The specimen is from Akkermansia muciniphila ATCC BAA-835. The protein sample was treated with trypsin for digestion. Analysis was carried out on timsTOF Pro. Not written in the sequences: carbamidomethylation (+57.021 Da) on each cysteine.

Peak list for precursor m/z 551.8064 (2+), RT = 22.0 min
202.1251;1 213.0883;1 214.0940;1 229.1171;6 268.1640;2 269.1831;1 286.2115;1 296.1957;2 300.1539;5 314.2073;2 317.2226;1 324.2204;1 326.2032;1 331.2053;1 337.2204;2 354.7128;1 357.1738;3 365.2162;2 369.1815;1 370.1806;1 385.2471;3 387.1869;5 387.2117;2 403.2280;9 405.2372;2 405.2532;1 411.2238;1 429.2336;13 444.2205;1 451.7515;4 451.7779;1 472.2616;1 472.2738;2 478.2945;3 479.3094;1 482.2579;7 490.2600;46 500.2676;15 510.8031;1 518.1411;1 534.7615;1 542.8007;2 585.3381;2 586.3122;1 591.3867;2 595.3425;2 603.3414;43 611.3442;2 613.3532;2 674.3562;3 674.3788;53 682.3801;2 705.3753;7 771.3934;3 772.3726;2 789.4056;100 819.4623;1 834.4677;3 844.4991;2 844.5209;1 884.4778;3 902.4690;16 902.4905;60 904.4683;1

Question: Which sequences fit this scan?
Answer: SLLDALSLDR
Posterior probability: 0.99

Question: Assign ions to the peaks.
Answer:
| m/z | ion |
|---|---|
| 229.1171 | internal LD |
| 286.2115 | a3+ |
| 296.1957 | b3-H2O+ |
| 300.1539 | internal LDA |
| 314.2073 | b3+ |
| 387.1869 | internal DALS |
| 403.2280 | y3+ |
| 411.2238 | b4-H2O+ |
| 429.2336 | b4+ |
| 451.7515 | y8++ |
| 472.2738 | a5+ |
| 482.2579 | b5-H2O+ |
| 490.2600 | y4+ |
| 500.2676 | b5+ |
| 542.8007 | precursor-H2O++ |
| 585.3381 | y5-H2O+ |
| 586.3122 | y5-NH3+ |
| 595.3425 | b6-H2O+ |
| 603.3414 | y5+ |
| 613.3532 | b6+ |
| 674.3788 | y6+ |
| 682.3801 | b7-H2O+ |
| 771.3934 | y7-H2O+ |
| 772.3726 | y7-NH3+ |
| 789.4056 | y7+ |
| 884.4778 | y8-H2O+ |
| 902.4905 | y8+ |

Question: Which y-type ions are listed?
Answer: y3, y4, y5, y6, y7 and y8.

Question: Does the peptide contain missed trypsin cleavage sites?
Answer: Missed cleavages: none.

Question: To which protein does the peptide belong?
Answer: Haloacid dehalogenase-like hydrolase (Amuc_0680, B2UPY2), residues 61 to 70.